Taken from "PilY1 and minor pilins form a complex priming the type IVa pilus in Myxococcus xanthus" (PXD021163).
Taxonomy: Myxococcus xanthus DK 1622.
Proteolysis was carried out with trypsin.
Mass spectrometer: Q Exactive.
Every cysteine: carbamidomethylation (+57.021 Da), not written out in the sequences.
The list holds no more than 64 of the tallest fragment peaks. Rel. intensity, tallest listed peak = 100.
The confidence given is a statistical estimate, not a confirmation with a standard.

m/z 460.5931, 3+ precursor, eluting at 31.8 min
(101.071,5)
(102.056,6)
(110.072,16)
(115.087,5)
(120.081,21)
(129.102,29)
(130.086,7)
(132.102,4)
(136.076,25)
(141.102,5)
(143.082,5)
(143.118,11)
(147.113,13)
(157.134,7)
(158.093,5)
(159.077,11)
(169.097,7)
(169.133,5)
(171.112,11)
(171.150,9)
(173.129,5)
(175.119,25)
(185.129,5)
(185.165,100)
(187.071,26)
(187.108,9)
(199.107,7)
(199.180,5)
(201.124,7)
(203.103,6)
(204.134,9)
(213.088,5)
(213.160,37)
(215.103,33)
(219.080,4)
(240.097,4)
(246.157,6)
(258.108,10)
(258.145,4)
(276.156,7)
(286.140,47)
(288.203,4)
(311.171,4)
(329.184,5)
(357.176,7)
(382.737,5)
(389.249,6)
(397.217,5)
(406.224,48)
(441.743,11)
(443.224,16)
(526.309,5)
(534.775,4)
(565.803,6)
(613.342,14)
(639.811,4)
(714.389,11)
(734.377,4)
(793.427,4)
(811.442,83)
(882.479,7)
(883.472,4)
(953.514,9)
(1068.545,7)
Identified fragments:
H immonium	110.072
int. AA-28	115.087
int. AP-28	141.102
int. AA	143.082
y1-17	158.093
int. DA-28	159.077
int. AP	169.097
int. PT-28	171.112
y1	175.119
a2	185.165
int. DA	187.071
int. VD-28	187.108
int. PT	199.107
b2	213.160
int. VD	215.103
int. DAA	258.108
int. VDA	286.140
y2	288.203
int. VDAA	357.176
y3	389.249
y7-18(2+)	397.217
y7(2+)	406.224
y8(2+)	441.743
y4	526.309
y10(2+)	534.775
y5	613.342
y6	714.389
y7-18	793.427
y7	811.442
y8	882.479
y9	953.514
y10	1068.545
Proposed peptides:
#1 IVVDAAPTSHTLR	0.99
Modifications: none
Formula: C60H102N18O19
Error: +0.4 ppm
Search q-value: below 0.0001
Protein match: arsenite-transporting ATPase (MXAN_4041, Q1D553)
Protein's organism: Myxococcus xanthus
Measured neutral mass: 1378.757 Da
Residues the ladder does not order: I1-V2